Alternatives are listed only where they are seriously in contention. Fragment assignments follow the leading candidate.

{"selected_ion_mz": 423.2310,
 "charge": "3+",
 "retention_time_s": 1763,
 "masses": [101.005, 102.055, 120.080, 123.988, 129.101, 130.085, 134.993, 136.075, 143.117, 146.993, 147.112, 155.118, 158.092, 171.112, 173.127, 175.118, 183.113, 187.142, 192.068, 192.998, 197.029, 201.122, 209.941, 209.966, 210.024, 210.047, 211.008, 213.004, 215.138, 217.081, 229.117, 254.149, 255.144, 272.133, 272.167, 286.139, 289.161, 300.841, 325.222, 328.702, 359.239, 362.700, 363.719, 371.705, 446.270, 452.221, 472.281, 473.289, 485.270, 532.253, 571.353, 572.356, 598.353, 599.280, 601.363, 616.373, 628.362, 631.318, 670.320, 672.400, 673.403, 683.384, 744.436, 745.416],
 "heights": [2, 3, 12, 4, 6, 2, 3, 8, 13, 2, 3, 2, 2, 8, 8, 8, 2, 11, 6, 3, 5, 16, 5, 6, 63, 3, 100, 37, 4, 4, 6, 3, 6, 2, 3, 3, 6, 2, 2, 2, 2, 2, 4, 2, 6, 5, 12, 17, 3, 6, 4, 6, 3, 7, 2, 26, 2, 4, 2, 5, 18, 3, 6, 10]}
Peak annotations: 175.118 [y1], 289.161 [y3], 452.221 [y4], 485.270 [b4], 598.353 [b5], 158.092 [y1-17], 272.133 [y3-17], 102.055 [imm E], 120.080 [imm F], 136.075 [imm Y]
Proposed peptide: KVEQIAFYGGR
Chance of being right: 90%
Calculated monoisotopic mass: 1266.6721 Da; Explained intensity: 10%; Bond coverage: 5 of 10; Precursor neutral mass: 1266.671 Da

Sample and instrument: The digest was prepared with trypsin. Acquisition was done on Q Exactive HF.